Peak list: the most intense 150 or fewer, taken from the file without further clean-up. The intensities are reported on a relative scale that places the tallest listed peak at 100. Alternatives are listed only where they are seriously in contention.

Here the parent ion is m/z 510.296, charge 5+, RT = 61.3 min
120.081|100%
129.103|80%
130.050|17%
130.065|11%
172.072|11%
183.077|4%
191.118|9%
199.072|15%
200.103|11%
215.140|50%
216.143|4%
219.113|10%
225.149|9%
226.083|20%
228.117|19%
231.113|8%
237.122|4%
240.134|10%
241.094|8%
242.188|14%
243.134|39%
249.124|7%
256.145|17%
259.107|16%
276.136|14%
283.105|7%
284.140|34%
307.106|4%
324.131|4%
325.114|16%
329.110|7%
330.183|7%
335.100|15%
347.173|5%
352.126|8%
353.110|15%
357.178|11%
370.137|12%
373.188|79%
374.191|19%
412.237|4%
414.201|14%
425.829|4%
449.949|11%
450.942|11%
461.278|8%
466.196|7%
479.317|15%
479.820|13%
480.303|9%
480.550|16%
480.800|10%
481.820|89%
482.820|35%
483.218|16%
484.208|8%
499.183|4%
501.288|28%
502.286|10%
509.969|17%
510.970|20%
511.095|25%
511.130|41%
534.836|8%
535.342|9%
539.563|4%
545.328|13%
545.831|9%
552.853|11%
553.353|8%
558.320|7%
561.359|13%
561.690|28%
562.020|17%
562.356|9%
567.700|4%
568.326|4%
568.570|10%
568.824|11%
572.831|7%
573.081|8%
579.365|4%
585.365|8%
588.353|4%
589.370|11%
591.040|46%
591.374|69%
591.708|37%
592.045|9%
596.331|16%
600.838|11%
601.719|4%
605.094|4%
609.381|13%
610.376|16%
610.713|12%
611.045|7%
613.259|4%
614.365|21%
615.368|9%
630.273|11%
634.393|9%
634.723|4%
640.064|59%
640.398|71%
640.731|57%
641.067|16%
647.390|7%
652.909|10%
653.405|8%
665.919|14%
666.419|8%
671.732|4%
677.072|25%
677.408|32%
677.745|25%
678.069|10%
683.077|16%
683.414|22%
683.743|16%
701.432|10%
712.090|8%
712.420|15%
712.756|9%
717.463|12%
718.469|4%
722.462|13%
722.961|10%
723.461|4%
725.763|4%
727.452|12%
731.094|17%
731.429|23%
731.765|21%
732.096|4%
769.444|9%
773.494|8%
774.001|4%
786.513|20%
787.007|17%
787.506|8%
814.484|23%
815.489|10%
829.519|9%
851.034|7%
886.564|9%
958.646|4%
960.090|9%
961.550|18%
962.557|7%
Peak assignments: 276.136 y2 +WA; 373.188 y3 +P; 501.288 y4 +K; 614.365 y5 +L; 727.452 y6 +L; 814.484 y7 +S; 961.550 y8 +F; 545.328 y9(2+) +K; 609.381 y10(2+) +K; 665.919 y11(2+) +L; 722.462 y12(2+) +L; 786.513 y13(2+) +K; 591.040 y15(3+) +AQ; 640.064 y16(3+) +F; 683.077 y17(3+) +E; 712.090 y18(3+) +S; 731.094 y19(3+) +G; 243.134 b2 +IE; 357.178 b3 +N; 414.201 b4 +G; 630.273 b6 +SE; 483.218 b5-18; 484.208 b5-17; 215.140 a2; 241.094 internal NGS-18; 259.107 internal NGS; 347.173 internal FAQ; 412.237 internal KPW; 461.278 internal FSLL; 120.081 immonium F; 216.143 a2+i; 374.191 y3+i; 502.286 y4+i; 545.831 y9(2+)+i; 591.374 y15(3+)+i; 591.708 y15(3+)+2i; 592.045 y15(3+)+3i; 615.368 y5+i; 640.398 y16(3+)+i; 640.731 y16(3+)+2i; 641.067 y16(3+)+3i; 666.419 y11(2+)+i; 683.414 y17(3+)+i; 683.743 y17(3+)+2i; 712.420 y18(3+)+i; 712.756 y18(3+)+2i; 722.961 y12(2+)+i; 723.461 y12(2+)+2i; 731.429 y19(3+)+i; 731.765 y19(3+)+2i; 732.096 y19(3+)+3i; 815.489 y7+i; 962.557 y8+i
Best hit: IENGSEFAQKLLKKFSLLKPWA (very high)
Monoisotopic mass: 2546.4261 Da; Source protein: Extracellular glycoprotein lacritin (LACRT, Q9GZZ8); Residues: 117-138; Protein's organism: Homo sapiens; Order not fixed by the main ion series: I1-E2, A8-Q9, W21-A22

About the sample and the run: The sample analysed here came from Homo sapiens. Fragmentation type: HCD.